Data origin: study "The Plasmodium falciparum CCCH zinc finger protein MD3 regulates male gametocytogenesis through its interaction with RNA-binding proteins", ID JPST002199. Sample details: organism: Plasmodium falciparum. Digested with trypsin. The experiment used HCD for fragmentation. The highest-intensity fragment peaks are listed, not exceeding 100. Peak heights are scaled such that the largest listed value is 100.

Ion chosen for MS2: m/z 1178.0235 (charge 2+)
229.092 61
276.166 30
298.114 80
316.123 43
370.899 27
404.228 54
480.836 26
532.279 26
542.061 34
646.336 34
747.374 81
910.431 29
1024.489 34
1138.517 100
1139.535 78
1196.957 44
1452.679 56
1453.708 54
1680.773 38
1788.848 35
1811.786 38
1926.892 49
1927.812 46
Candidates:
#1 NNSIDMNNSNINNYTNQQTR, near certain
Molecular formula: C92H147N33O38S
Share of listed intensity explained: 64%
Precursor neutral mass: 2354.032 Da
Residues the ladder does not order: I4-D5, S9-I11, T19-R20
Interpreted peaks: 1138.517 = y9; 747.374 = y6; 298.114 = b3-H2O; 229.092 = b2; 1452.679 = y12; 404.228 = y3; 316.123 = b3; 1680.773 = y14; 1811.786 = y15; 646.336 = y5; 1024.489 = y8; 276.166 = y2; 910.431 = y7; 532.279 = y4